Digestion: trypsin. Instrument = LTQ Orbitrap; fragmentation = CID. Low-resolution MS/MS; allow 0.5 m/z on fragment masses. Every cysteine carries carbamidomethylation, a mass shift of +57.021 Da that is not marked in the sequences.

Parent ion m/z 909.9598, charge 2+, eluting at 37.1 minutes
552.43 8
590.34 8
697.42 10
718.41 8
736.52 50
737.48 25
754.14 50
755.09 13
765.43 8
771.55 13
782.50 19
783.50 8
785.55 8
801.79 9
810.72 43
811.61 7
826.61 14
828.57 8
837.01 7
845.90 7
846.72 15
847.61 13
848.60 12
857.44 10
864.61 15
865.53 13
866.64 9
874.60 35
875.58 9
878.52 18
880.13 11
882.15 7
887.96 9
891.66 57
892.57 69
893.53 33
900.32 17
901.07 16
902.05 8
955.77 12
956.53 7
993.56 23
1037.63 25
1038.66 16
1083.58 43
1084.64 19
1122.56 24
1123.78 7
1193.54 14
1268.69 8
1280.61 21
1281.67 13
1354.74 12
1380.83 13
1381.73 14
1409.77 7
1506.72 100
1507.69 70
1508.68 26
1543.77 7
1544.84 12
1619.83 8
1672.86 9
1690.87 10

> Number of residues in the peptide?
It has 16 residues.

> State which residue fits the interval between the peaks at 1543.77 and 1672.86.
The observed gap, 129.09, agrees with the residue mass of glutamate (E), 129.04.

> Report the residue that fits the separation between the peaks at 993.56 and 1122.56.
Observed 129.00, residue mass 129.04, matched to glutamate (E).

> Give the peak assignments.
552.43 y4 | 736.52 y6 +PS | 864.61 y7 +Q | 993.56 y8 +E | 1122.56 y9 +E | 1193.54 y10 +A | 1280.61 y11 +S | 1409.77 y12 +E | 1506.72 y13 +P | 754.14 y13++ | 1619.83 y14 +L | 810.72 y14++ | 1690.87 y15 +A | 845.90 y15++ | 697.42 b7 | 826.61 b8 +E | 1083.58 b10 +EQ | 1380.83 b13 +PSL | 1543.77 b14 +Y | 1672.86 b15 +E | 718.41 y6-H2O | 901.07 p-H2O++ | 737.48 y6 M+1 | 1084.64 b10 M+1 | 1281.67 y11 M+1 | 1507.69 y13 M+1

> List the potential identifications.
KALPESAEEQPSLYEK (prob. 99%)

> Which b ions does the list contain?
b7, b8, b10, b13, b14 and b15.